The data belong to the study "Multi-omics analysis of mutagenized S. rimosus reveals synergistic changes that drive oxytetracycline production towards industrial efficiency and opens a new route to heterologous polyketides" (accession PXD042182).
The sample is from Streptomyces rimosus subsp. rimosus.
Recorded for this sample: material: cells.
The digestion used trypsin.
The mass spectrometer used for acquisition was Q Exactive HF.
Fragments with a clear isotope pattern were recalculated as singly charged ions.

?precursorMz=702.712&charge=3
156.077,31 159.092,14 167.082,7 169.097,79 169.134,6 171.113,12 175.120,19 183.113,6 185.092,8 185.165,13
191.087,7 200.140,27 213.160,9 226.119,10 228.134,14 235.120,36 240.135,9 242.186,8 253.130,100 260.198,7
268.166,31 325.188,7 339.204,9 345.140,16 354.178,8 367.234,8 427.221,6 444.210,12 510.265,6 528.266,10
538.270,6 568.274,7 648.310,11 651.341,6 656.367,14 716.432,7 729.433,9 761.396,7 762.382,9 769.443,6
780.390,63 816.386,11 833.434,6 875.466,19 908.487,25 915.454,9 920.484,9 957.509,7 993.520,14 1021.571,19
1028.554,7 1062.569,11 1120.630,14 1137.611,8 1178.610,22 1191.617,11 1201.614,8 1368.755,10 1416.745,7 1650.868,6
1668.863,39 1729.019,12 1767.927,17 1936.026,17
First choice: VAPAVGAGDTFVLKPSELTPH, very high, 99%
PTMs: none
Formula: C96H152N24O29
Intensity explained: 65%
Protein's organism: Streptomyces rimosus
Measured neutral mass: 2105.114 Da
Order not shown by the fragments: V1-A2, G6-D9, T10-F11, P15-L18
Ions assigned: 156.077 y1; 253.130 y2; 354.178 y3; 780.390 y7; 908.487 y8; 1021.571 y9; 1120.630 y10; 1368.755 y12; 1668.863 y16; 1767.927 y17; 1936.026 y19; 171.113 b2; 268.166 b3; 339.204 b4; 235.120 y2-H2O; 762.382 y7-H2O; 875.466 y17-H2O^2+; 167.082 internal PS-H2O; 169.097 internal AP; 185.092 internal PS; 185.165 internal VL-CO; 213.160 internal VL; 228.134 internal AVG; 240.135 internal APA; 242.186 internal LK; 325.188 internal PAVG; 345.140 internal AGDT; 427.221 internal PSEL; 528.266 internal PSELT